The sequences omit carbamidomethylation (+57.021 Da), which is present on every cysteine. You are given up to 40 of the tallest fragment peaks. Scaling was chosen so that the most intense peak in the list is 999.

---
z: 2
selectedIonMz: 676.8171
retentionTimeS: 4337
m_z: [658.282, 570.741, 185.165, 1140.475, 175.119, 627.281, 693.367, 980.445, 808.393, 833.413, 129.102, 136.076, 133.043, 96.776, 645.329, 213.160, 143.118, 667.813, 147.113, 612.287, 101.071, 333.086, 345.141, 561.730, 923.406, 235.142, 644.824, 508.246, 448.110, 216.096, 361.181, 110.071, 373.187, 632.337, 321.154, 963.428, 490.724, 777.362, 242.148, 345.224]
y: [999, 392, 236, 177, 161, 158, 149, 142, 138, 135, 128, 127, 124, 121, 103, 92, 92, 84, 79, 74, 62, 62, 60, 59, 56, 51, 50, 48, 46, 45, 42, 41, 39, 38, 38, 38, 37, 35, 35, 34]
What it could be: {"VLCGDN[Deamidated]GKFGER": "very strong"}
Theoretical neutral mass: 1351.6191 Da | Precursor error: +0.4 ppm | Intensity explained: 47% | Backbone bonds with an ion: 8 of 11 | Order not fixed by the main ion series: G4-D5, G7-K8, G10-E11
Assignments:
  133.04 immonium C(cam)
  175.12 y1+
  185.17 a2+
  213.16 b2+
  333.09 CGD internal
  361.18 y3+
  373.19 b3+
  448.11 CGDN[Deamidated] internal
  490.72 y9++
  508.25 y4+
  561.73 y10-H2O++
  570.74 y10++
  627.28 y11++
  667.81 precursor-H2O++
  693.37 y6+
  808.39 y7+
  980.45 y9+
  1140.48 y10+

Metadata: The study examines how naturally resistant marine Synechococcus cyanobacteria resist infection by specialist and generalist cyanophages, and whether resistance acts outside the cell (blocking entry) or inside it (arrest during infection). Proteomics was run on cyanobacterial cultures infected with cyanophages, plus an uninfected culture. Recorded for this sample: organism: Synechococcus; treatment: cyanophage infection. Proteins were cut into peptides with trypsin. The peptide ions were fragmented by HCD; the mass spectrometer was Q Exactive.